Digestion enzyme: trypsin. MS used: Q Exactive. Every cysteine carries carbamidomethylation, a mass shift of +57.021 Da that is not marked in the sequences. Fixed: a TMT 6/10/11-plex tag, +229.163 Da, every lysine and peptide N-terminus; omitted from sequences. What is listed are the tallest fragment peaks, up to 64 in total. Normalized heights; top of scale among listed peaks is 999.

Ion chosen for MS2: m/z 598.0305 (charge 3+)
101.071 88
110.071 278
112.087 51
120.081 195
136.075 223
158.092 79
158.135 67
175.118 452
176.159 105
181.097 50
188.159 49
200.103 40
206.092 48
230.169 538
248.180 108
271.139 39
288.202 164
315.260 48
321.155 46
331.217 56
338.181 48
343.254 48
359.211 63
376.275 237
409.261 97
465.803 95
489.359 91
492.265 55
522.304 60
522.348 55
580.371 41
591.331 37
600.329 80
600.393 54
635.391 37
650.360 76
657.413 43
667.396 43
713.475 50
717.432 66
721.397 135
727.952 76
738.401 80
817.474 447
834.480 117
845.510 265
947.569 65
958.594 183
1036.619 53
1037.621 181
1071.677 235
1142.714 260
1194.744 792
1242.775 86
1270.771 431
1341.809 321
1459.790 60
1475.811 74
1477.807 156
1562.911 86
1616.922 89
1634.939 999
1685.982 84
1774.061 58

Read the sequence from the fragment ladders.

Precursor: m/z 598.0305; charge: 3+; neutral mass: 1791.070 Da.

y series, reading in from the C-terminus, initial value water plus a proton (19.018):
y1 175.118: +156.100 = R
y2 338.181: +163.063 = Y
y4 522.304: +184.123 = a gap that fits A + L/I (order open)
y5 650.360: +128.056 = Q
y6 721.397: +71.037 = A
y7 834.480: +113.083 = L/I
y8 947.569: +113.089 = L/I
Gap between the last y ion and the whole peptide (MH+): 844.51 = an unassigned stretch

Starting from a proton (1.007), the b series reads from the N-terminus:
b1 359.211: +358.204 = E with the terminal +229.16
b3 845.510: +486.299 = a gap that fits E + K(+229.16) (order open)
b4 958.594: +113.084 = L/I
b5 1071.677: +113.083 = L/I
b6 1142.714: +71.037 = A
b7 1270.771: +128.057 = Q
b8 1341.809: +71.038 = A
From the last b ion to the whole peptide (MH+, less water): 432.26 = an unassigned stretch

Joining the ladders at b 1341.809 and y 338.181: 113.09 = L/I

Combined: E[486.299 Da]LLAQALYR. These steps give only the mass of each gap. L = Leu or Ile.

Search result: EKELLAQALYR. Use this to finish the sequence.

K[+229.1629]E weighs 486.300, for the gap of 486.299.
Peptide mass: 1791.066 Da (calculated).

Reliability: 0.99
Annotation:
* 230.169 = whole tag
* 175.118 = y1
* 1270.771 = b7
* 1341.809 = b8
* 845.510 = b3
* 1142.714 = b6
* 1071.677 = b5
* 136.075 = immonium Y
* 958.594 = b4
* 721.397 = y6
* 834.480 = y7
* 101.071 = immonium Q
* 1242.775 = a7
* 158.092 = y1-NH3
* 650.360 = y5
* 727.952 = b9(2+)
* 717.432 = y10(2+)
* 947.569 = y8
* 359.211 = b1
* 522.304 = y4
* 331.217 = a1
* 600.393 = int(KEL)
* 112.087 = immonium R-NH3
* 713.475 = int(KELL)
* 338.181 = y2
* 321.155 = y2-NH3
* 271.139 = int(AQA)